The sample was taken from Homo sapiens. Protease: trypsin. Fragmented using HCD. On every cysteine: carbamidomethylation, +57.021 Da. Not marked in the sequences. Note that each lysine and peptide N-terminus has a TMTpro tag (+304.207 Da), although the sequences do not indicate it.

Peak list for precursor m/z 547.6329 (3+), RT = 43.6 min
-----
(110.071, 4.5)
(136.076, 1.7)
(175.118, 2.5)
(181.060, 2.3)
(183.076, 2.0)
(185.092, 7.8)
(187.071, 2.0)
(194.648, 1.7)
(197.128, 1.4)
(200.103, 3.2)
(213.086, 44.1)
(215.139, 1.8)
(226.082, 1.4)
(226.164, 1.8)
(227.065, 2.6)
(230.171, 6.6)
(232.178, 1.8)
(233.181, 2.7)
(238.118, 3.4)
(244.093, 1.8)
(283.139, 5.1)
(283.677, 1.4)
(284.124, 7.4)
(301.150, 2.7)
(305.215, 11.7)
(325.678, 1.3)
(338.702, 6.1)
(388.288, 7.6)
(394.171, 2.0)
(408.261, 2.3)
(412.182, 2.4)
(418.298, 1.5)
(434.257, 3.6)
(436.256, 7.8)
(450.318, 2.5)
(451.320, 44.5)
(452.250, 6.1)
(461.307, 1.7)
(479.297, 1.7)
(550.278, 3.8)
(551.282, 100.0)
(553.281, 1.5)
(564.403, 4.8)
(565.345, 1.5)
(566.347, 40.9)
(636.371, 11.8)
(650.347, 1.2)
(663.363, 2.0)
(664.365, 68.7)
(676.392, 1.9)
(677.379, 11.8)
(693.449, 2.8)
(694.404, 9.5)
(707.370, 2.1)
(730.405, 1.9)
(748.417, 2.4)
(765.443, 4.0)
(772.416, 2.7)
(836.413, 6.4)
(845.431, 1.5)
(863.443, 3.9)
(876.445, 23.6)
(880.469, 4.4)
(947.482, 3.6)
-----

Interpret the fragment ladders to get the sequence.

For the precursor at m/z 547.6329 in charge state 3+, the neutral mass is 1639.877 Da.

y ions: C-terminus first, starting mass water plus a proton (19.018):
y1 451.320: +432.302 = K(+304.21)
y2 566.347: +115.027 = D
y3 694.404: +128.057 = Q
y4 765.443: +71.039 = A
y5 880.469: +115.026 = D
Subtract the last y ion from the whole peptide (MH+): 760.42 = residues not identified by this step

b ladder from the N-terminus, baseline proton = 1.007:
b1 436.256: +435.249 = M with the terminal +304.21
b2 551.282: +115.026 = D
b3 664.365: +113.083 = L/I
b5 876.445: +212.080 = possibly D + P
b6 947.482: +71.037 = A
(MH+ - H2O) less the final b ion: 675.39 = residues not identified by this step

Given the precursor mass, the b ion at 664.365 and the y ion at 880.469 break bonds that are 97.06 apart: P

The matched sequence, MDLPDAQDK, has a theoretical mass of 1639.874 Da. Note that the steps do not separate L from I.

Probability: 99%
What each peak is:
| m/z | ion |
|---|---|
| 551.28 | b2 |
| 664.37 | b3 |
| 451.32 | y1 |
| 213.09 | internal PD |
| 566.35 | y2 |
| 876.45 | b5 |
| 677.38 | y3-NH3 |
| 636.37 | a3 |
| 305.22 | whole tag |
| 694.40 | y3 |
| 436.26 | b1 |
| 185.09 | internal PD-CO |
| 284.12 | internal PDA |
| 338.70 | y3-H2O++ |
| 880.47 | y5 |
| 765.44 | y4 |
| 863.44 | y5-NH3 |
| 947.48 | b6 |
| 200.10 | internal AQ |
| 412.18 | internal PDAQ |
| 748.42 | y4-NH3 |
| 408.26 | a1 |
| 187.07 | internal DA |
| 676.39 | y3-H2O |
| 226.16 | y1++ |
| 244.09 | internal QD |
| 283.68 | y2++ |